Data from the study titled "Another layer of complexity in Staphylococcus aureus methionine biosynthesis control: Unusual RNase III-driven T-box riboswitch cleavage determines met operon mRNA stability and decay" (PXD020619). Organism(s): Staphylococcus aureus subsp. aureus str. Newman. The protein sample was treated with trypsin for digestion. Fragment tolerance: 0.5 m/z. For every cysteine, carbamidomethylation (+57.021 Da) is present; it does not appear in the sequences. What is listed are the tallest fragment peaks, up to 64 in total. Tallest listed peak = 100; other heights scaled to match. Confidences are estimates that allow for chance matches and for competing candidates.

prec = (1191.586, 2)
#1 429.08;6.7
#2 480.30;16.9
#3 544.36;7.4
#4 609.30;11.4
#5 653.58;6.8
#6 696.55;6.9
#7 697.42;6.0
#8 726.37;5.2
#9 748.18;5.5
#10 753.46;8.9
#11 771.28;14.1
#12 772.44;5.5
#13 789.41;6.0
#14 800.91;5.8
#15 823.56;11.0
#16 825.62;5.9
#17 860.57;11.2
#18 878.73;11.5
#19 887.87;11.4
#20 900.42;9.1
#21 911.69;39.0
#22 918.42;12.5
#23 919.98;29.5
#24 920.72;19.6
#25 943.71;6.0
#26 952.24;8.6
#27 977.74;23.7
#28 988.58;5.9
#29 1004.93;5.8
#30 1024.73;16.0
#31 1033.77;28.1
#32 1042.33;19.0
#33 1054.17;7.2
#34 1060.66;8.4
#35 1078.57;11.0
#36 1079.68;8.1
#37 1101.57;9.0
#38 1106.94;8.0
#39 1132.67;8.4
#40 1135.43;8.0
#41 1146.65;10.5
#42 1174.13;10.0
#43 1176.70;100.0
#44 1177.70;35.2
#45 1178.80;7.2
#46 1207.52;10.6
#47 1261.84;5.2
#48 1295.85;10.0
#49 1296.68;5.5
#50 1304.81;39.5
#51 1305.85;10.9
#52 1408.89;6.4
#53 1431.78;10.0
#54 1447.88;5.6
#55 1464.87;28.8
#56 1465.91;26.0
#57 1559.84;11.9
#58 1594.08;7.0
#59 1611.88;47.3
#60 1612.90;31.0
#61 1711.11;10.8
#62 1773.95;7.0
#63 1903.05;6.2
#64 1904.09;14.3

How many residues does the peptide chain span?
It has 20 residues.

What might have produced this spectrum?
LGEEDQVFCKPQQTIEYIGK (99%)

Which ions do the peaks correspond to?
1176.70 y10; 1611.88 y13; 1304.81 y11; 1177.70 y10 13C; 1612.90 y13 13C; 919.98 y15++; 1464.87 y12; 1465.91 y12 13C; 977.74 y16++; 1042.33 y17++; 480.30 y4; 771.28 b7; 918.42 b8; 1559.84 b13; 609.30 y5; 1078.57 b9; 823.56 y7; 1305.85 y11 13C; 1711.11 y14; 1431.78 b12; 900.42 b8-H2O; 753.46 b7-H2O; 952.24 b16++; 1060.66 b9-H2O; 1106.94 y18++; 1135.43 y19++; 544.36 b5; 1594.08 y13-H2O; 1773.95 b15; 429.08 b4; 1903.05 b16; 1447.88 y12-NH3; 772.44 b7 13C

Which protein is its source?
Acetolactate synthase (ilvB, A0A0H3K9N7), residues 387 to 406.

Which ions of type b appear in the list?
b4, b5, b7, b8, b9, b12, b13, b15 and b16.